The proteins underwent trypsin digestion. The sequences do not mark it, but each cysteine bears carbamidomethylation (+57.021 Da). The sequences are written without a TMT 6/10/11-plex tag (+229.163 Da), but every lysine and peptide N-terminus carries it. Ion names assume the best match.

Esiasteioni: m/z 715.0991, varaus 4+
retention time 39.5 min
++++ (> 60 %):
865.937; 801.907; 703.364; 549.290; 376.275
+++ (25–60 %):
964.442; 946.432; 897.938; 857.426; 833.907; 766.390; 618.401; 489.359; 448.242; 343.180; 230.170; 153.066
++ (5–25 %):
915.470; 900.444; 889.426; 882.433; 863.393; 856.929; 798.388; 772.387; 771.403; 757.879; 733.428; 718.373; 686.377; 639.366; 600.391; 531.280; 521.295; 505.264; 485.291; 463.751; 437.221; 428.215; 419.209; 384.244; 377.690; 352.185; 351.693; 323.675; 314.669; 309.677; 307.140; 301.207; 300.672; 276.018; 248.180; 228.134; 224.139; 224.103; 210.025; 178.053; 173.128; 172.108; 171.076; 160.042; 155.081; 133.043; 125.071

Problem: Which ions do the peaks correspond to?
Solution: 376.28 -> y1+ | 489.36 -> y2+ | 618.40 -> y3+ | 733.43 -> y4+ | 718.37 -> y10++ | 798.39 -> y11++ | 833.91 -> y12++ | 897.94 -> y13++ | 301.21 -> b1+ | 448.24 -> b2+ | 549.29 -> b3+ | 703.36 -> b5+ | 863.39 -> b6+ | 964.44 -> b7+ | 600.39 -> y3-H2O+ | 686.38 -> y10-CH4SO++ | 766.39 -> y11-CH4SO++ | 801.91 -> y12-CH4SO++ | 865.94 -> y13-CH4SO++ | 889.43 -> y13-NH3++ | 384.24 -> b2-CH4SO+ | 485.29 -> b3-CH4SO+ | 531.28 -> b3-H2O+ | 639.37 -> b5-CH4SO+ | 900.44 -> b7-CH4SO+ | 946.43 -> b7-H2O+ | 521.30 -> a3+ | 155.08 -> internal PG | 228.13 -> internal VQ | 133.04 -> immonium C(cam) | 230.17 -> whole tag

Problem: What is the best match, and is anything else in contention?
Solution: AM(ox)TPGCTVQACGLRDNM(ox)DELK
Posterior probability: 99%

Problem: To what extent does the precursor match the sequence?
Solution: With a calculated m/z of 715.0984, the error comes to +1.0 ppm.

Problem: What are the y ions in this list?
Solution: y1, y2, y3, y4, y10, y11, y12 and y13.